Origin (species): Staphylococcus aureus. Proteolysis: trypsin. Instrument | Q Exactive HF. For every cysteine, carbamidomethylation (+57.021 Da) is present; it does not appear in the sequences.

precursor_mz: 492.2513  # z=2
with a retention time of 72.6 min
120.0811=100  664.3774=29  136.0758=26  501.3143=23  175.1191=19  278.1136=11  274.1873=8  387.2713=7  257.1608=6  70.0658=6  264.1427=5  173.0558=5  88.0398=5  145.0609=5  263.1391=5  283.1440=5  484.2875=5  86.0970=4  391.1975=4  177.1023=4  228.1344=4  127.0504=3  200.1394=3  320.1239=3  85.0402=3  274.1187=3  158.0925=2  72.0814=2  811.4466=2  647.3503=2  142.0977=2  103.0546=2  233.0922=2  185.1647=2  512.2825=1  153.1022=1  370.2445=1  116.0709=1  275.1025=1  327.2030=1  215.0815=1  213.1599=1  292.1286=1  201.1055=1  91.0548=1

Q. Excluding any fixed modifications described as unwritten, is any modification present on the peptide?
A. No, none.

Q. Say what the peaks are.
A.
| m/z | ion |
|---|---|
| 120.08 | Imm-F |
| 664.38 | y5 |
| 136.08 | Imm-Y |
| 501.31 | y4 |
| 175.12 | y1 |
| 278.11 | internal-YN |
| 274.19 | y2 |
| 387.27 | y3 |
| 257.16 | y2-NH3 |
| 173.06 | b2 |
| 88.04 | a1 |
| 145.06 | a2 |
| 484.29 | y4-NH3 |
| 86.10 | Imm-L/I |
| 391.20 | internal-YNI |
| 228.13 | internal-NI |
| 200.14 | internal-NI-CO |
| 320.12 | b3 |
| 158.09 | y1-NH3 |
| 72.08 | Imm-V |
| 811.45 | y6 |
| 647.35 | y5-NH3 |
| 185.16 | internal-IV-CO |
| 370.24 | y3-NH3 |
| 327.20 | internal-NIV |
| 213.16 | internal-IV |
| 292.13 | a3 |

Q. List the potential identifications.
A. DGFYNIVR (99%)

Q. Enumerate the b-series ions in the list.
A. b2 and b3.